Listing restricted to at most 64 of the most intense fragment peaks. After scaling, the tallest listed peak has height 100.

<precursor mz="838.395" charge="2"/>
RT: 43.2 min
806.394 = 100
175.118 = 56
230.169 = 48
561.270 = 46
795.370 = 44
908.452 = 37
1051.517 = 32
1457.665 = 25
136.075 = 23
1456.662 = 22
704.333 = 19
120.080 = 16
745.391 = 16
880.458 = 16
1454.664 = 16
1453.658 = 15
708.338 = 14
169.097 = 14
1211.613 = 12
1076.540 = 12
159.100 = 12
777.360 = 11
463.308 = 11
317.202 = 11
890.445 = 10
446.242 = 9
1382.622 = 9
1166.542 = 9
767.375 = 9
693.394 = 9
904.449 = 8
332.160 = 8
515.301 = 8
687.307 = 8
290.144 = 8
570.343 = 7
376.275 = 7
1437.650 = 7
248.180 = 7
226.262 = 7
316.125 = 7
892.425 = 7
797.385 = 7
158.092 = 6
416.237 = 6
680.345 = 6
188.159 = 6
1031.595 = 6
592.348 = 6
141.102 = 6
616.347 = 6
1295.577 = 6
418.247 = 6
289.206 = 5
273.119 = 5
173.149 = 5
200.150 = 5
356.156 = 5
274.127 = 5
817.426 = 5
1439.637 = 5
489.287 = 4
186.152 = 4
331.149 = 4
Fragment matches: 175.118 is y1 +R, 290.144 is y2 +D, 317.202 is b1 +[+229.1629]-S, 446.242 is b2 +E, 561.270 is b3 +D, 708.338 is b4 +F, 795.370 is b5 +S, 908.452 is b6 +L, 1076.540 is b8 +PA, 158.092 is y1-NH3, 273.119 is y2-NH3, 704.333 is y6-CH4SO, 904.449 is y8-CH4SO, 1051.517 is y9-CH4SO, 1166.542 is y10-CH4SO, 777.360 is b5-H2O, 890.445 is b6-H2O, 289.206 is a1, 418.247 is a2, 680.345 is a4, 767.375 is a5, 880.458 is a6, 806.394 is precursor-CH4SO++, 332.160 is internal-PAY, 120.080 is imm. F, 136.075 is imm. Y, 230.169 is cleaved tag
Plausible peptides:
1. [+229.1629]-SEDFSLPAYM[+15.9949]DR (prob. 0.99)
Mods: a TMT 6/10/11-plex tag on the N-terminus and oxidation on M10
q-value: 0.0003
From protein: Cytochrome c oxidase subunit 4 isoform 1, mitochondrial (COX4I1, P13073)
Position in protein: 30-41
Stretches of unproven order: P7-A8, Y9-M10

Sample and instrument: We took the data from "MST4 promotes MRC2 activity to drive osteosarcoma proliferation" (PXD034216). This one is from Homo sapiens. Recorded for this sample: strain: SaOS-2; material: osteosarcoma cells; tmt mix: MST4 overexpression and empty vector control, three replicates each. Protease: trypsin. The spectra come from Orbitrap Fusion, and fragmentation was by HCD.